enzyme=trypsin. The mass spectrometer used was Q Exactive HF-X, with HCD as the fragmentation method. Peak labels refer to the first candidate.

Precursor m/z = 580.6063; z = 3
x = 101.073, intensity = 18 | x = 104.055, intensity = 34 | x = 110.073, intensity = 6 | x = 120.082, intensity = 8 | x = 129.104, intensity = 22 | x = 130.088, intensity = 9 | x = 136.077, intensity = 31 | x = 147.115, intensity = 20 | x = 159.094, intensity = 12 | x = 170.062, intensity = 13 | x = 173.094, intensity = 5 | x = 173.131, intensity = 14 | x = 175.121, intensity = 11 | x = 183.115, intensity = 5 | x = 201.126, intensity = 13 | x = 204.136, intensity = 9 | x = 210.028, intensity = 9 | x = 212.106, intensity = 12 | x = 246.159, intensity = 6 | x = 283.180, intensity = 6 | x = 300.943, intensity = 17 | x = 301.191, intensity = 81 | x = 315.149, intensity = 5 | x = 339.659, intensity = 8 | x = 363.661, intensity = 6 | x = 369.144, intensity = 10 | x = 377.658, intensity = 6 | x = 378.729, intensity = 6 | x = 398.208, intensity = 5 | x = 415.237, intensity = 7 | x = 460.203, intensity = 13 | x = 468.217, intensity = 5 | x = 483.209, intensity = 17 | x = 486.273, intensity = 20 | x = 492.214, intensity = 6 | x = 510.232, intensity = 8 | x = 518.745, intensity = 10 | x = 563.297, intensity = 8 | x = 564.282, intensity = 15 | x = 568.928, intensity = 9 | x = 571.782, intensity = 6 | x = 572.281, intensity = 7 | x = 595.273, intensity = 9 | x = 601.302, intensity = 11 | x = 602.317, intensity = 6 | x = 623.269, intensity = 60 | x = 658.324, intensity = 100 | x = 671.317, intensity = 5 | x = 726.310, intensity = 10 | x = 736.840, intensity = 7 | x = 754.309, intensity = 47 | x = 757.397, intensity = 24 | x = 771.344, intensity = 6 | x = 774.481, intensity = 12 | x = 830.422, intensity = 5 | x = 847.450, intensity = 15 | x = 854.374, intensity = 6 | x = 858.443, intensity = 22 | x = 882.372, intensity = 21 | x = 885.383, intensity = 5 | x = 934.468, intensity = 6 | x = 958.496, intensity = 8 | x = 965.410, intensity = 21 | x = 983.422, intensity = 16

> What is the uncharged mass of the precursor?
1738.797 Da, which is the difference m/z − 1.00728 multiplied by 3.

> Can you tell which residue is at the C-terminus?
Residue: lysine (K).

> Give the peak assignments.
147.115 -> y1 +K, 204.136 -> y2 +G, 301.191 -> y3 +P, 415.237 -> y4 +N, 486.273 -> y5 +A, 601.302 -> y6 +D, 658.324 -> y7 +G, 757.397 -> y8 +V, 858.443 -> y9 +T, 460.203 -> b4, 623.269 -> b5 +Y, 754.309 -> b6 +M, 377.658 -> b6(2+), 882.372 -> b7 +Q, 983.422 -> b8 +T, 492.214 -> b8(2+), 129.104 -> y1-18, 130.088 -> y1-17, 283.180 -> y3-18, 398.208 -> y4-17, 369.144 -> b6-17(2+), 965.410 -> b8-18, 483.209 -> b8-18(2+), 595.273 -> a5, 854.374 -> a7, 173.131 -> int. TV-28, 183.115 -> int. TV-18, 201.126 -> int. TV, 212.106 -> int. NP, 101.073 -> imm Q, 104.055 -> imm M, 136.077 -> imm Y

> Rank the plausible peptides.
DRGMYMQTVGDANPGK
Certainty: 0.99
Lower-ranked matches: -